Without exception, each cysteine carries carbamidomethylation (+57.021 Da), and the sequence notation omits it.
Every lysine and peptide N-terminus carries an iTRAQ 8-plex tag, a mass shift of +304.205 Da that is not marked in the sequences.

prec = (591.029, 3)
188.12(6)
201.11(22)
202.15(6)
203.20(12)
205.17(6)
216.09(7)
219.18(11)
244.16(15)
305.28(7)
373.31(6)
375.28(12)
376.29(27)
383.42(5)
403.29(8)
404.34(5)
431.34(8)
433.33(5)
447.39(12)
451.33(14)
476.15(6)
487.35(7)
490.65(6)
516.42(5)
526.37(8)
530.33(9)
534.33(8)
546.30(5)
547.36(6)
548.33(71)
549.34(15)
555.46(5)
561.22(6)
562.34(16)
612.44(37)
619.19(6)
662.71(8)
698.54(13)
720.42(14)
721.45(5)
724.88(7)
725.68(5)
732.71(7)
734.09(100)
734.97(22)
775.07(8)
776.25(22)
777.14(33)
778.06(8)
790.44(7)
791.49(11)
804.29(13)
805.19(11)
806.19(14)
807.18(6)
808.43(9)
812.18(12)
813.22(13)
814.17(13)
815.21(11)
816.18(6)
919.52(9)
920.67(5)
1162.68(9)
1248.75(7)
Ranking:
- AASGEAKPK [0.99]
Chemical formula: C57[13C]21H135N20[15N]3O22 | Bond coverage: 7 of 8 | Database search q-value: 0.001 | Precursor neutral mass: 1770.065 Da | Residues whose order the peaks leave open: G4-E5
Annotation:
ion	m/z
y1 +K	451.33
y2 +P	548.33
y4(2+) +AK	526.37
y8(2+)	698.54
b1 +A	376.29
b2 +A	447.39
b3 +S	534.33
b5 +GE	720.42
b6 +A	791.49
b7(2+) +K	612.44
y1-H2O	433.33
y2-H2O	530.33
b3-H2O	516.42
y2 iso1	549.34
b5 iso1	721.45

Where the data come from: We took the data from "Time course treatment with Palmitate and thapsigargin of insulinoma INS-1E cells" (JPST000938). Sample source (organism): Rattus rattus. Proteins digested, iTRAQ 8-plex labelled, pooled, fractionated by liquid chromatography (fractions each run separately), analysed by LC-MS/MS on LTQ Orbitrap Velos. Sample details: material: INS-1E insulinoma cells; strain: INS-1E. Digestion was done with trypsin. Instrument = LTQ Orbitrap Velos; fragmentation = CID. Fragment masses are of low resolution, good to about 0.5 m/z.